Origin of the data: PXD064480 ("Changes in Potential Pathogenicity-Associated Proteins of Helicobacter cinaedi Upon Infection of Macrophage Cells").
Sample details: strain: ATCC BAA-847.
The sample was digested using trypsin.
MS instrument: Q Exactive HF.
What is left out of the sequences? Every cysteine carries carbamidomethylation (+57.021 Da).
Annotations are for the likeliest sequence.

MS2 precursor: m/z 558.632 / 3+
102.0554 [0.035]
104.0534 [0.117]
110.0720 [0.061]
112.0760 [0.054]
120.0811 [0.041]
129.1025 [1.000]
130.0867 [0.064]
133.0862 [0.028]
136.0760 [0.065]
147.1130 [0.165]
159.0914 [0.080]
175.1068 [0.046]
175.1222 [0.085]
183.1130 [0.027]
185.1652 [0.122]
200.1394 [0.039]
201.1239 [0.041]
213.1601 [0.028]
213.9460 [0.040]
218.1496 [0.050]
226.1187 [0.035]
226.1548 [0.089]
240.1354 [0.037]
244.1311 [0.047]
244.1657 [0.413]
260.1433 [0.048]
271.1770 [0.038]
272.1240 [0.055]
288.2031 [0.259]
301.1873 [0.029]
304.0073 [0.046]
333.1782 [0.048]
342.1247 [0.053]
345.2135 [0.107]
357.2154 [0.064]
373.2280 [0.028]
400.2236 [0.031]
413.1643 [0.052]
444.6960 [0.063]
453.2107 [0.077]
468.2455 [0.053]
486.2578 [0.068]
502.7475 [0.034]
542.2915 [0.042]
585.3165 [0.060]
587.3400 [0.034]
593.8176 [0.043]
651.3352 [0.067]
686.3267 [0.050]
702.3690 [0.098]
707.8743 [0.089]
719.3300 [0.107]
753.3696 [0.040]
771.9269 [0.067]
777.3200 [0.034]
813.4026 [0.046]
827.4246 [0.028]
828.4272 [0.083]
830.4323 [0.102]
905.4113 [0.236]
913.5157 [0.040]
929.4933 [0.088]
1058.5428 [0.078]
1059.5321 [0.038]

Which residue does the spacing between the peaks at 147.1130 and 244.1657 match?
Taking the difference yields 97.0527, in agreement with proline (P), residue mass 97.0528.

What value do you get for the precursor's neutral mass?
1672.874 Da, obtained as 3 × (m/z − 1.00728).

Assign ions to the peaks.
y1 (147.1130) | y2 (244.1657) | y3 (345.2135) | y5 (587.3400) | y6 (702.3690) | y7 (830.4323) | y8 (929.4933) | y9 (1058.5428) | y10^2 (593.8176) | y11^2 (651.3352) | y12^2 (707.8743) | y13^2 (771.9269) | b2 (260.1433) | b3 (373.2280) | y1-18 (129.1025) | y1-17 (130.0867) | y2-18 (226.1548) | y7-17 (813.4026) | b7-17 (827.4246) | int(KLD) (357.2154) | int(LDKE) (486.2578) | imm. E (102.0554) | imm. M (104.0534)

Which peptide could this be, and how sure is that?
MKLDKEVQDEITPK 99%

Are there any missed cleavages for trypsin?
2 altogether: after K2 and K5.